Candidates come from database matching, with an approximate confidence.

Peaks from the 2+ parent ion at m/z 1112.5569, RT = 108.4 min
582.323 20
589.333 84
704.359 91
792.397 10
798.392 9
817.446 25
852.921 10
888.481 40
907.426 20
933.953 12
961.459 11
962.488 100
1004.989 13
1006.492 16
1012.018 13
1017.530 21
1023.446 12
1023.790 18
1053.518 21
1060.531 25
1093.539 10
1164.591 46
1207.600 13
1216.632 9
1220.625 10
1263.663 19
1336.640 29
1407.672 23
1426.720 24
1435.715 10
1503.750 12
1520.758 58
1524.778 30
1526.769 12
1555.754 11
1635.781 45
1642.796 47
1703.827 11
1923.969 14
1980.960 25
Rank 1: SNVPAISQ(+0.98)YVFEAIDPTFPK (confidence 99%)
Elemental formula: C104H154N22O32; Precursor error: -4.8 ppm; Matched intensity: 77%; Precursor neutral mass: 2223.099 Da; Stretches of unproven order: S1-N2, P4-I6, P16-F18, P19-K20
Peak labels: b6+ = 582.323 | y5+ = 589.333 | y6+ = 704.359 | b8+ = 798.392 | y7+ = 817.446 | y8+ = 888.481 | b9+ = 961.459 | y17++ = 962.488 | y18++ = 1012.018 | y9+ = 1017.530 | b10+ = 1060.531 | y10+ = 1164.591 | b11+ = 1207.600 | y11+ = 1263.663 | b12+ = 1336.640 | b13+ = 1407.672 | y12+ = 1426.720 | b14+ = 1520.758 | y13+ = 1555.754 | b15+ = 1635.781 | y14+ = 1642.796 | y17+ = 1923.969 | b18+ = 1980.960

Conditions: The sample was digested using trypsin. Instrument: LTQ Orbitrap Velos; fragmentation: CID.